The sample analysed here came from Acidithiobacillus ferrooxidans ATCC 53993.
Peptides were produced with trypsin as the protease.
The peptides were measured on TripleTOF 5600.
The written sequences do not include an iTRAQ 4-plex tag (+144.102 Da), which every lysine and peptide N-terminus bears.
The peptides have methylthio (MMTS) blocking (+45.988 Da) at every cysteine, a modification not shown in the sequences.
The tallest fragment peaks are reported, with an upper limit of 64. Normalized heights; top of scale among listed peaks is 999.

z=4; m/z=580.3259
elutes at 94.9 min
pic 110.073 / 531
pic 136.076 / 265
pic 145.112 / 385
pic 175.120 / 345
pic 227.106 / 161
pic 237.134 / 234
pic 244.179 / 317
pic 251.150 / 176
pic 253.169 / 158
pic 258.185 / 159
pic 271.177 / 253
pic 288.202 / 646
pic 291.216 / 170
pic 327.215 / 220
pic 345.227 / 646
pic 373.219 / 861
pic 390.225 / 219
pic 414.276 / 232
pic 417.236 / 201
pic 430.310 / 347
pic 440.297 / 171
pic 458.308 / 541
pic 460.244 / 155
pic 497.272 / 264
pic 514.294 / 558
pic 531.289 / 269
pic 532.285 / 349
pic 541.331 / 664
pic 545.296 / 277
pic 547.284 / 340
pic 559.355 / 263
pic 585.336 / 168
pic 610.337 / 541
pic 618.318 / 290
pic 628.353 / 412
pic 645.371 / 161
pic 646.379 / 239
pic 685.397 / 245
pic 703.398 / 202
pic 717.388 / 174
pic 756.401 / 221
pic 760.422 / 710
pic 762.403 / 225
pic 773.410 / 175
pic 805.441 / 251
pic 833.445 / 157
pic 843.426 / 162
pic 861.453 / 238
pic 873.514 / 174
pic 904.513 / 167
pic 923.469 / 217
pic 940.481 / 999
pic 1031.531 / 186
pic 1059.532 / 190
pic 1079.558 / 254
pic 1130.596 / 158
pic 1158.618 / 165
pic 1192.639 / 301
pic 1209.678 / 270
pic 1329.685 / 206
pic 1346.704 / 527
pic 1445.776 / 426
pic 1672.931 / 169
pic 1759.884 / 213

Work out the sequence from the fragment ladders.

With m/z 580.3259 and charge 4+, the precursor has a neutral mass of 2317.274 Da.

y series from the C-terminal end, starting value H2O + H+ (19.018):
y1 175.120: +156.102 = R
y2 288.202: +113.082 = L/I
y4 514.294: +226.092 = tentatively E + P, order unknown
y5 585.336: +71.042 = A
y7 756.401: +171.065 = tentatively G + N, order unknown
y8 843.426: +87.025 = S
y9 940.481: +97.055 = P
y11 1209.678: +269.197 = tentatively L/I + R, order unknown
y? 1672.931: +463.253 = a stretch of undetermined residues
Last y -> MH+ (whole peptide): 645.35 = a stretch of undetermined residues

Beginning at a proton (1.007), read the b ions from the N-terminus:
b1 244.179: +243.172 = V with the terminal +144.10
b2 345.227: +101.048 = T
b3 458.308: +113.081 = L/I
b4 559.355: +101.047 = T
b5 646.379: +87.024 = S
b6 703.398: +57.019 = G
b7 760.422: +57.024 = G
b8 873.514: +113.092 = L/I

Given the precursor mass, the b ion at 873.514 and the y ion at 1209.678 break bonds that are 236.10 apart: a stretch of undetermined residues

That gives VTLTSGGL[236.10 Da][269.197 Da]PS[171.065 Da]A[226.092 Da]LR; these steps do not settle the rest. Leu and Ile weigh the same, so both are written L.

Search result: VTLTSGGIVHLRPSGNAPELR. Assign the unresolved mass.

Gap 236.10 -> VH (236.127)
Gap 269.197 -> LR (269.185)
Gap 171.065 -> GN (171.064)
Gap 226.092 -> PE (226.095)
The whole peptide comes to 2317.299 Da, against 2317.274 measured.

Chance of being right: 99%
Fragment ions: y(9) 940.481, b(7) 760.422, y(2) 288.202, b(2) 345.227, y(4) 514.294, b(3) 458.308, imm. H 110.073, y(12) 1346.704, y(13) 1445.776, a(3) 430.310, y(1) 175.120, b(1) 244.179, y(11)-17 1192.639, y(11) 1209.678, y(4)-17 497.272, b(4) 559.355, y(10)-17 1079.558, y(2)-17 271.177, b(6)-18 685.397, b(5) 646.379, int(VH) 237.134, y(7) 756.401, b(2)-18 327.215, y(9)-17 923.469, y(12)-17 1329.685, b(6) 703.398, int(HL) 251.150, b(8) 873.514, b(3)-18 440.297, y(16) 1672.931, y(5) 585.336, y(8) 843.426